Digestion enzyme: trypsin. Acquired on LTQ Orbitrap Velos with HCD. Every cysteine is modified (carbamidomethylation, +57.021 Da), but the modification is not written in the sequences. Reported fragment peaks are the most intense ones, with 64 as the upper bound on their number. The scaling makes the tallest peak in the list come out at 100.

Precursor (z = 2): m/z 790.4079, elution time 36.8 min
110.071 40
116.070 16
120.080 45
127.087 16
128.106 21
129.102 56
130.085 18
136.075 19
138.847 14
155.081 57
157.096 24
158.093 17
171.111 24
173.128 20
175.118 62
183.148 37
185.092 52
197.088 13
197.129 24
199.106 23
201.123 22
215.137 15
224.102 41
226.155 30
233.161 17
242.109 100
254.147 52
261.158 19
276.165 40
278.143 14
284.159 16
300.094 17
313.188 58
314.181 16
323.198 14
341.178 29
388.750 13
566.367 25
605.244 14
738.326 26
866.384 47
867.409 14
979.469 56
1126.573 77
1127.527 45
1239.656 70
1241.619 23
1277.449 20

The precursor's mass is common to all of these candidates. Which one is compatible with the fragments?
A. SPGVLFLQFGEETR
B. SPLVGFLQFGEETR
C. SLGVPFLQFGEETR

The answer is A, SPGVLFLQFGEETR. Per candidate, the matched b and y ions number 9 for A, 6 for B and 6 for C.

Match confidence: confident, 99%
Assignments:
- y1, 175.118
- y2, 276.165
- y6, 738.326
- y7, 866.384
- y8, 979.469
- y9, 1126.573
- y10, 1239.656
- b2, 185.092
- b3, 242.109
- b4, 341.178
- y1-NH3, 158.093
- b3-H2O, 224.102
- a2, 157.096
- int PG-CO, 127.087
- int PG, 155.081
- int LF-CO, 233.161
- int PGV, 254.147
- int LF, 261.158
- F immonium, 120.080